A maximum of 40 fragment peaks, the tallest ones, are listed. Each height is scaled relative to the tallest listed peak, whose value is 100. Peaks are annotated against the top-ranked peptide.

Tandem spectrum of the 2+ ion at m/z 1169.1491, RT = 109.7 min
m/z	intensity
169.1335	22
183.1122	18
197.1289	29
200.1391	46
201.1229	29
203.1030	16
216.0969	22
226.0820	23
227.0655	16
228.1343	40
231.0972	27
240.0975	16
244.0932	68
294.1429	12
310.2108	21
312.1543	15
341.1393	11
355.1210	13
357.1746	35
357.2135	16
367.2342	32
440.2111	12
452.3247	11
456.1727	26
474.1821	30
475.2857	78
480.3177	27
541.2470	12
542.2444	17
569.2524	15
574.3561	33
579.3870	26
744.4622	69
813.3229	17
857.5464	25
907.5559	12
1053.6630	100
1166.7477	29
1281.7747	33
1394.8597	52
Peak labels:
y4 475.2857
y5 574.3561
y7 744.4622
y8 857.5464
y10 1053.6630
y11 1166.7477
y12 1281.7747
y13 1394.8597
b2 231.0972
b4 474.1821
y3-NH3 357.2135
b4-H2O 456.1727
b5-H2O 569.2524
b7-NH3 813.3229
a2 203.1030
internal PV-CO 169.1335
internal VT-H2O 183.1122
internal PV 197.1289
internal NI-CO 200.1391
internal VT 201.1229
internal TN 216.0969
internal NI 228.1343
internal QD 244.0932
internal LPV 310.2108
internal QDI 357.1746
internal PVIG 367.2342
internal PVIGI 480.3177
internal PVIGIV 579.3870
Likeliest peptide: TEQDIENILDLPVIGIVTNIK
ID confidence: 99%
Chemical formula: C104H177N25O35
Theoretical neutral mass: 2336.2839 Da
Neutral mass: 2336.284 Da
Stretches of unproven order: T1-E2, Q3-D4, I5-I8, P12-V13, G15-I16, T18-K21

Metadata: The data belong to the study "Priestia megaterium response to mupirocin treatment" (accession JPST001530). The material is from Priestia megaterium NBRC 15308 = ATCC 14581. Protein cleavage by trypsin. Instrument: Q Exactive.